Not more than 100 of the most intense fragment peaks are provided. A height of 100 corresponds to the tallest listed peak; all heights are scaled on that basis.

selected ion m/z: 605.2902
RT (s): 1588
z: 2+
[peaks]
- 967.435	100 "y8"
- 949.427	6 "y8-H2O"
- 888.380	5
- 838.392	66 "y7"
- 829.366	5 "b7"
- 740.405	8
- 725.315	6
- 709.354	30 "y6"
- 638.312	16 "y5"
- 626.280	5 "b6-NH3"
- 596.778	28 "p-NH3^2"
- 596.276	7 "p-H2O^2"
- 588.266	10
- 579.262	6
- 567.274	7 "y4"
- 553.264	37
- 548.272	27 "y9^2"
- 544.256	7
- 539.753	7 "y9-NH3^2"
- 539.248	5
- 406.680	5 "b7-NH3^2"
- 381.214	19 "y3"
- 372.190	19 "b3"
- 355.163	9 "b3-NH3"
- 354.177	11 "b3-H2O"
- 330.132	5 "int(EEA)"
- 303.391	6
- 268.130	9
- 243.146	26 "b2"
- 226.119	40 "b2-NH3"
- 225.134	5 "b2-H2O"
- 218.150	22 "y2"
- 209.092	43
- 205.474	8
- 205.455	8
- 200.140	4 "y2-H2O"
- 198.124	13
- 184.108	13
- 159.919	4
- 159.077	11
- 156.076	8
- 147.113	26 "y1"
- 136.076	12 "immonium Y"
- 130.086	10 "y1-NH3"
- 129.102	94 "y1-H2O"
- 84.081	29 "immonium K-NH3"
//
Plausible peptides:
* NKEEAAE(cam)YAK [fairly high, 90%]
Modifications: carbamidomethylation on E7 | Mass error: -1.2 ppm | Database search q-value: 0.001 | Neutral mass: 1208.566 Da

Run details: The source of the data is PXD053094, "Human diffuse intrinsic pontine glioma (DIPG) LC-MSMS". Sample origin: Homo sapiens. Recorded for this sample: material: anti-Flag immunoprecipitate from whole-cell lysate; extract: Flag affinity pull-down, SDS-PAGE gel bands. The protein sample was treated with trypsin for digestion. The spectra come from Q Exactive HF, and fragmentation was by HCD.